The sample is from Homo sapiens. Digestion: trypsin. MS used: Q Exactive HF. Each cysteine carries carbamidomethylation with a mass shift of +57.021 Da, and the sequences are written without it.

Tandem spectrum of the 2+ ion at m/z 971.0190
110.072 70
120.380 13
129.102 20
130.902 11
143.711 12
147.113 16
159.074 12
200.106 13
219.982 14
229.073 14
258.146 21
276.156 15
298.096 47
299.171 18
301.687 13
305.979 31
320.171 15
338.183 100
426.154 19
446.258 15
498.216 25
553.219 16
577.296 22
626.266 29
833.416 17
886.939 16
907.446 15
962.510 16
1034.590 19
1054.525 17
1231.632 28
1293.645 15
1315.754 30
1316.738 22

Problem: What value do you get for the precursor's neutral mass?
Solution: In daltons, 1940.023, from (m/z − 1.00728) × 2.

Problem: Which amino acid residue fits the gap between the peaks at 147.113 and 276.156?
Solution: That is a gap of 129.043, so it matches glutamate (E) (residue mass 129.043).

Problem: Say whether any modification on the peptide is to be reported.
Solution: None to report.

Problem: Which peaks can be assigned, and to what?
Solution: H immonium at 110.072; y1-H2O at 129.102; y1 at 147.113; y2-H2O at 258.146; y2 at 276.156; int. HC at 298.096; b3-H2O at 320.171; b3 at 338.183; int. HCQ at 426.154; y4 at 446.258; b4 at 498.216; b10++ at 577.296; b5 at 626.266; b8 at 907.446; precursor-NH3++ at 962.510; y10 at 1034.590; b9 at 1054.525; b12-H2O at 1293.645; y13 at 1315.754

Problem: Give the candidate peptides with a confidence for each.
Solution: TVHCQPAIFVASLAAVEK [99%]

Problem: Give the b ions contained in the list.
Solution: b3, b4, b5, b8, b9 and b10.

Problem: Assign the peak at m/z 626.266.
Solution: Assignment for m/z 626.266: b5, i.e. the first 5 residues (TVHCQ), charge 1+.